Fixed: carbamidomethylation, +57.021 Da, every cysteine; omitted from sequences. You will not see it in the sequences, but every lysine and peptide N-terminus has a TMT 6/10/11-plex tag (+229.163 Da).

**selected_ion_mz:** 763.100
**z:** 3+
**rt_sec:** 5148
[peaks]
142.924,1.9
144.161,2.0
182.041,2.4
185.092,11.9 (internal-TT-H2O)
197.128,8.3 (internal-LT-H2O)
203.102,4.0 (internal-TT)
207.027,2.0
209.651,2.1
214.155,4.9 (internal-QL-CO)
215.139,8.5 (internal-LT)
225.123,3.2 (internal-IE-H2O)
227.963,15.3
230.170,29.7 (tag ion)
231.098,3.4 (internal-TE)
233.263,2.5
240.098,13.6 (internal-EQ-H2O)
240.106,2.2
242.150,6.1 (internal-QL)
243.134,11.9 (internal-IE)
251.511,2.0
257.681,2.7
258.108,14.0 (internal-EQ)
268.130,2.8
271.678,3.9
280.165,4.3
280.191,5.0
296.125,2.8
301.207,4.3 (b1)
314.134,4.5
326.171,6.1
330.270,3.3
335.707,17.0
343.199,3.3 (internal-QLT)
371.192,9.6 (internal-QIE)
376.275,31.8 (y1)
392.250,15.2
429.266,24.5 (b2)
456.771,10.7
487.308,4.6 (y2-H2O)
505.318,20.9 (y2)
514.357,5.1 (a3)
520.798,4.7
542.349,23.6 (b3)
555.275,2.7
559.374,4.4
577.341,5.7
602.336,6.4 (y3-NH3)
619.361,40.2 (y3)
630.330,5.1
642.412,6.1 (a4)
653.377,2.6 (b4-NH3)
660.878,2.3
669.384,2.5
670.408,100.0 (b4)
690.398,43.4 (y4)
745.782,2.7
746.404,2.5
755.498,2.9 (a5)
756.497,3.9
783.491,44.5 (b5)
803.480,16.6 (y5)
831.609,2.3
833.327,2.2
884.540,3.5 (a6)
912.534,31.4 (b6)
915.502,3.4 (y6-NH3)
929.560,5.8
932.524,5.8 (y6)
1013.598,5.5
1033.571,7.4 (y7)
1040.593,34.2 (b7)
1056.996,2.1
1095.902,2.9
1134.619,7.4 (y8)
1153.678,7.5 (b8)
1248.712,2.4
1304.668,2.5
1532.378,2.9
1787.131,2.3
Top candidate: AQLQIEQLTTELANEK
Confidence in the match: 99%
Modifications: only the fixed ones | Matched intensity: 77% | Cleavages seen: 15 of 15 | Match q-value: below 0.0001 | Observed mass: 2286.278 Da

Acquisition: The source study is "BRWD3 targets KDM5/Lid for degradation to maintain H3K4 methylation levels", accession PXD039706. Organism of origin: Drosophila melanogaster. 18-24 h embryos lysed in NP40 buffer; anti-HA magnetic bead IP; methanol/chloroform precipitation, trypsin digestion, TMT10plex labelling, pooled; MudPIT (C18/SCX) nanoLC-MS/MS with data-dependent HCD on Orbitrap. The sample: material: embryos; time: 18-24 h after egg laying; extract: anti-HA immunoprecipitation; mixed conditions: BRWD3-HA IP and Oregon-R control IP, 3 replicates each. The proteins had been digested by trypsin. Instrument: Orbitrap Fusion (fragmentation by HCD).